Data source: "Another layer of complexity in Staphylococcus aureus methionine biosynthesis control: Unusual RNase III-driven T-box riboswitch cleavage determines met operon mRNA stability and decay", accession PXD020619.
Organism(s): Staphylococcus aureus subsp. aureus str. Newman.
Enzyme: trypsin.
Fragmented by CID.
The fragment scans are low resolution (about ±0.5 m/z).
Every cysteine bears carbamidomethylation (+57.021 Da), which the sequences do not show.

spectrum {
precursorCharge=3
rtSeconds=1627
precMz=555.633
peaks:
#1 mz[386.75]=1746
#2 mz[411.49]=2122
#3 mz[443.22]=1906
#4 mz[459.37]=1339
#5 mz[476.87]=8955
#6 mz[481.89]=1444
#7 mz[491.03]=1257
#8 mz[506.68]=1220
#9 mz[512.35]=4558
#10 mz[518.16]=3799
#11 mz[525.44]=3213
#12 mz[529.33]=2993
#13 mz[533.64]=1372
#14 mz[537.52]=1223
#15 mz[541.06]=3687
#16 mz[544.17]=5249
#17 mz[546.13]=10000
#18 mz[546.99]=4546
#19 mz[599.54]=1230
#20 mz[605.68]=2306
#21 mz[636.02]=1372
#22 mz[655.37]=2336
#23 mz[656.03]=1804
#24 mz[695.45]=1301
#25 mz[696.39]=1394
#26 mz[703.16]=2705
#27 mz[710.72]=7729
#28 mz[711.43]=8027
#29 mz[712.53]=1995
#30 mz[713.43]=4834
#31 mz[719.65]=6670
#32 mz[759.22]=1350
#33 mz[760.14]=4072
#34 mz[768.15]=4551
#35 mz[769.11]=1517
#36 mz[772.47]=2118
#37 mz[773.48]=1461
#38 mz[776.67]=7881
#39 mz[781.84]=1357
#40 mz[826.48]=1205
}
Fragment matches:
m/z 476.87: y7++
m/z 518.16: y12+++
m/z 525.44: y4
m/z 655.37: y10++
m/z 711.43: y5
m/z 712.53: y5 M+1
m/z 713.43: b6
m/z 719.65: y11++
m/z 760.14: b12++
m/z 776.67: y12++
m/z 826.48: b7
Shortlist:
* LNQNKDIQWHQIK | almost certain
Theoretical neutral mass: 1663.8794 Da | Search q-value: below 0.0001 | Protein: Ribonuclease J 1 (rnj1, Q99V09) | Residues: 516-528